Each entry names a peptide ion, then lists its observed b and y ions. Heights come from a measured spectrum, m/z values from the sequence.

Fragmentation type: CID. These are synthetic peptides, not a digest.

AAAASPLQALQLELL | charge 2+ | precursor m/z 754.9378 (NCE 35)
(245.1860) 23 y2
(285.1557) 2 b4
(372.1878) 3 b5
(374.2286) 14 y3
(469.2405) 7 b6
(487.3126) 4 y4
(582.3246) 9 b7
(615.3712) 9 y5
(710.3832) 20 b8
(728.4553) 19 y6
(781.4203) 7 b9
(799.4924) 2 y7
(894.5043) 2 b10
(927.5510) 3 y8
(1022.5629) 14 b11
(1040.6350) 5 y9
(1135.6470) 81 b12
(1137.6877) 4 y10
(1224.7198) 1 y11
(1264.6896) 100 b13
(1295.7570) 1 y12
(1377.7737) 5 b14
(1437.8312) 1 y14

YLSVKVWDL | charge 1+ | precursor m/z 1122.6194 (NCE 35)
(364.1867) 3 b3
(433.2082) 1 y3
(463.2551) 6 b4
(532.2766) 2 y4
(591.3501) 16 b5
(660.3715) 22 y5
(690.4185) 100 b6
(759.4399) 9 y6
(846.4720) 16 y7
(876.4978) 72 b7
(959.5560) 1 y8
(991.5247) 90 b8

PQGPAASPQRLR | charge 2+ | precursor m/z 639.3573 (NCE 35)
(226.1186) 32 b2
(283.1401) 13 b3
(288.2030) 11 y2
(378.7274) 2 y6²⁺
(380.1928) 3 b4
(414.2459) 2 y7²⁺
(444.3041) 5 y3
(449.7645) 4 y8²⁺
(451.2299) 6 b5
(495.7594) 10 b10²⁺
(498.2909) 38 y9²⁺
(522.2671) 17 b6
(526.8016) 100 y10²⁺
(552.3015) 20 b11²⁺
(572.3627) 6 y4
(590.8309) 57 y11²⁺
(609.2991) 67 b7
(669.4155) 28 y5
(706.3519) 1 b8
(756.4475) 24 y6
(827.4846) 14 y7
(834.4105) 3 b9
(898.5217) 3 y8
(990.5115) 21 b10
(995.5745) 10 y9
(1052.5959) 26 y10
(1103.5956) 60 b11
(1180.6545) 2 y11

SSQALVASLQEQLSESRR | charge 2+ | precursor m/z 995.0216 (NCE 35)
(303.1299) 8 b3
(331.2201) 1 y2
(374.1670) 45 b4
(418.2521) 64 y3
(487.2511) 42 b5
(547.2947) 6 y4
(566.7889) 6 y9²⁺
(586.3195) 35 b6
(623.3309) 19 y10²⁺
(634.3267) 21 y5
(657.3566) 22 b7
(666.8469) 39 y11²⁺
(702.3655) 49 y12²⁺
(744.3887) 17 b8
(747.4108) 17 y6
(751.8997) 23 y13²⁺
(808.4418) 35 y14²⁺
(843.9603) 57 y15²⁺
(857.4727) 53 b9
(875.4694) 100 y7
(907.9658) 31 b17²⁺
(907.9896) 31 y16²⁺
(951.5056) 42 y17²⁺
(1004.5120) 7 y8
(1114.5739) 33 b11
(1132.5706) 24 y9
(1242.6324) 8 b12
(1245.6545) 16 y10
(1332.6866) 28 y11
(1355.7166) 16 b13
(1403.7238) 36 y12
(1442.7485) 32 b14
(1502.7921) 22 y13
(1571.7911) 8 b15
(1615.8762) 4 y14
(1658.8231) 2 b16
(1686.9133) 2 y15
(1814.9243) 98 b17
(1814.9719) 98 y16

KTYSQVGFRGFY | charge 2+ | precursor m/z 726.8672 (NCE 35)
(230.1499) 2 b2
(329.1496) 2 y2
(354.1898) 1 b6²⁺
(386.1711) 1 y3
(393.2133) 3 b3
(456.2347) 1 b8²⁺
(480.2453) 3 b4
(487.2481) 1 y8²⁺
(530.7642) 1 y9²⁺
(534.2853) 16 b9²⁺
(542.2722) 14 y4
(562.7960) 6 b10²⁺
(608.3038) 8 b5
(612.2958) 2 y10²⁺
(636.3302) 69 b11²⁺
(662.8196) 4 y11²⁺
(689.3406) 20 y5
(707.3723) 25 b6
(746.3621) 100 y6
(764.3937) 4 b7
(845.4304) 55 y7
(911.4622) 8 b8
(973.4890) 21 y8
(1060.5210) 51 y9
(1067.5632) 3 b9
(1124.5847) 2 b10
(1223.5844) 64 y10
(1271.6531) 2 b11
(1324.6321) 71 y11

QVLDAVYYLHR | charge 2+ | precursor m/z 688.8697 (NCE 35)
(228.1343) 5 b2
(312.1779) 18 y2
(341.2183) 6 b3
(376.1979) 1 y5²⁺
(425.2619) 22 y3
(425.7321) 22 y6²⁺
(456.2453) 7 b4
(461.2507) 15 y7²⁺
(518.7642) 7 y8²⁺
(527.2824) 6 b5
(575.3062) 17 y9²⁺
(588.3253) 43 y4
(624.8404) 4 y10²⁺
(626.3508) 10 b6
(751.3886) 100 y5
(789.4141) 6 b7
(850.4570) 41 y6
(921.4941) 40 y7
(952.4775) 5 b8
(1036.5210) 32 y8
(1065.5615) 6 b9
(1149.6051) 46 y9
(1202.6205) 8 b10
(1248.6736) 2 y10

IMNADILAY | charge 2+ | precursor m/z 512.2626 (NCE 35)
(182.0812) 45 y1
(245.1318) 1 b2
(253.1183) 19 y2
(359.1747) 1 b3
(366.2024) 29 y3
(430.2119) 12 b4
(479.2864) 9 y4
(545.2388) 11 b5
(594.3134) 3 y5
(658.3229) 44 b6
(665.3505) 1 y6
(771.4069) 29 b7
(779.3934) 1 y7
(842.4440) 100 b8
(910.4339) 1 y8

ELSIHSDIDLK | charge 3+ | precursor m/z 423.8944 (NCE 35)
(130.6021) 1 y2²⁺
(147.1128) 1 y1
(188.1155) 1 y3²⁺
(243.1339) 3 b2
(244.6576) 4 y4²⁺
(260.1969) 31 y2
(290.6581) 1 b5²⁺
(302.1711) 1 y5²⁺
(330.1660) 1 b3
(334.1741) 1 b6²⁺
(345.6871) 3 y6²⁺
(375.2238) 14 y3
(391.6876) 1 b7²⁺
(414.2165) 100 y7²⁺
(443.2500) 1 b4
(448.2296) 1 b8²⁺
(470.7585) 32 y8²⁺
(488.3079) 21 y4
(505.7431) 29 b9²⁺
(562.2852) 5 b10²⁺
(570.8166) 1 y10²⁺
(603.3348) 2 y5
(667.3409) 1 b6
(690.3668) 3 y6
(782.3679) 1 b7
(827.4258) 1 y7
(895.4520) 1 b8
(1010.4789) 1 b9

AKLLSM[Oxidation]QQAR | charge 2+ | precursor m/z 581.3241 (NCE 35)
(175.1190) 4 y1
(200.1394) 20 b2
(246.1561) 5 y2
(257.1734) 1 b5²⁺
(313.2234) 18 b3
(325.1580) 1 y5²⁺
(330.6911) 1 b6²⁺
(368.6740) 2 y6²⁺
(374.2146) 7 y3
(425.2160) 2 y7²⁺
(426.3075) 23 b4
(458.7497) 1 b8²⁺
(481.7580) 8 y8²⁺
(494.2682) 2 b9²⁺
(502.2732) 13 y4
(513.3395) 6 b5
(545.8055) 19 y9²⁺
(649.3086) 18 y5
(660.3749) 3 b6
(736.3406) 100 y6
(788.4335) 3 b7
(849.4247) 72 y7
(916.4921) 5 b8
(962.5088) 75 y8
(987.5292) 6 b9
(1090.6038) 1 y9

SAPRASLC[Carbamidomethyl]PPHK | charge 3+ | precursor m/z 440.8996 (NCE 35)
(147.1128) 1 y1
(159.0764) 6 b2
(191.1159) 1 y3²⁺
(239.6423) 2 y4²⁺
(242.1373) 1 b5²⁺
(256.1292) 1 b3
(284.1717) 1 y2
(285.6534) 1 b6²⁺
(319.6576) 2 y5²⁺
(342.1954) 1 b7²⁺
(376.1996) 1 y6²⁺
(381.2245) 1 y3
(412.2303) 2 b4
(422.2107) 4 b8²⁺
(455.2342) 1 y8²⁺
(470.7371) 1 b9²⁺
(478.2773) 13 y4
(483.2674) 1 b5
(519.2635) 1 b10²⁺
(533.2847) 1 y9²⁺
(570.2994) 1 b6
(581.8111) 100 y10²⁺
(587.7929) 3 b11²⁺
(617.3297) 1 y11²⁺
(638.3079) 3 y5
(683.3835) 3 b7
(751.3920) 1 y6
(838.4240) 1 y7
(843.4141) 1 b8
(909.4611) 1 y8
(940.4669) 1 b9
(1037.5197) 1 b10

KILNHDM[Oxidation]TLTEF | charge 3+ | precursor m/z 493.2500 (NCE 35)
(166.0863) 14 y1
(178.1388) 1 b3²⁺
(235.1603) 1 b4²⁺
(242.1863) 1 b2
(295.1288) 2 y2
(303.6897) 1 b5²⁺
(355.2704) 1 b3
(361.2032) 1 b6²⁺
(396.1765) 1 y3
(434.7209) 1 b7²⁺
(485.2448) 3 b8²⁺
(505.2184) 1 y8²⁺
(509.2606) 1 y4
(541.7868) 5 b9²⁺
(592.3106) 9 b10²⁺
(606.3722) 1 b5
(610.3083) 1 y5
(618.7819) 1 y10²⁺
(656.8319) 100 b11²⁺
(675.3239) 1 y11²⁺
(721.3992) 1 b6
(757.3437) 1 y6
(868.4346) 1 b7
(872.3706) 1 y7
(969.4822) 1 b8
(1009.4295) 1 y8
(1082.5663) 1 b9
(1236.5565) 1 y10

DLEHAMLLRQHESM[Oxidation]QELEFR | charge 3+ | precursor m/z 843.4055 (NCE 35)
(248.1135) 3 b4²⁺
(283.6321) 4 b5²⁺
(322.1874) 75 y2
(347.1819) 18 y5²⁺
(349.1523) 19 b6²⁺
(358.1609) 13 b3
(411.2112) 12 y6²⁺
(451.2299) 17 y3
(462.2364) 19 b8²⁺
(484.7289) 17 y7²⁺
(495.2198) 43 b4
(528.2449) 16 y8²⁺
(564.3140) 38 y4
(566.2569) 45 b5
(604.3162) 6 b10²⁺
(661.2957) 33 y10²⁺
(693.3566) 51 y5
(697.2974) 55 b6
(725.3250) 23 y11²⁺
(737.3670) 100 b12²⁺
(780.8830) 28 b13²⁺
(803.3755) 47 y12²⁺
(821.4152) 54 y6
(854.4007) 25 b14²⁺
(859.9176) 20 y13²⁺
(916.4596) 65 y14²⁺
(918.4300) 24 b15²⁺
(923.4655) 19 b8
(968.4506) 17 y7
(982.9513) 24 b16²⁺
(1039.4933) 71 b17²⁺
(1055.4827) 62 y8
(1079.5667) 11 b9
(1086.0278) 48 y17²⁺
(1150.5492) 50 y18²⁺
(1177.5488) 18 b19²⁺
(1184.5253) 25 y9
(1207.6252) 20 b10
(1321.5841) 7 y10
(1344.6841) 15 b11
(1473.7267) 7 b12
(1707.7942) 3 b14

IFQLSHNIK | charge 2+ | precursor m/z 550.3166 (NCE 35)
(256.1530) 1 y4²⁺
(260.1969) 6 y2
(261.1598) 28 b2
(356.2110) 1 y6²⁺
(363.7003) 1 b6²⁺
(374.2398) 19 y3
(389.2183) 45 b3
(420.2403) 46 y7²⁺
(420.7218) 46 b7²⁺
(477.2638) 2 b8²⁺
(493.7745) 80 y8²⁺
(502.3024) 12 b4
(511.2987) 27 y4
(589.3344) 4 b5
(598.3307) 85 y5
(711.4148) 100 y6
(726.3933) 9 b6
(839.4734) 95 y7
(840.4363) 50 b7
(953.5203) 36 b8
(986.5418) 7 y8

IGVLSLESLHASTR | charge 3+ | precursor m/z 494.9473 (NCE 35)
(171.1128) 4 b2
(175.1190) 1 y1
(270.1812) 14 b3
(276.1666) 1 y2
(286.1510) 1 y5²⁺
(342.6930) 1 y6²⁺
(363.1987) 1 y3
(383.2653) 6 b4
(386.2090) 6 y7²⁺
(434.2358) 2 y4
(450.7303) 11 y8²⁺
(470.2973) 3 b5
(507.2724) 20 y9²⁺
(525.3031) 1 b10²⁺
(550.7884) 100 y10²⁺
(560.8217) 1 b11²⁺
(571.2947) 3 y5
(583.3813) 1 b6
(604.3377) 1 b12²⁺
(654.8615) 1 b13²⁺
(656.8646) 56 y12²⁺
(712.4240) 1 b7
(771.4108) 1 y7
(799.4560) 1 b8
(900.4534) 1 y8
(912.5400) 1 b9
(1013.5374) 1 y9
(1049.5990) 1 b10
(1100.5695) 1 y10
(1120.6361) 1 b11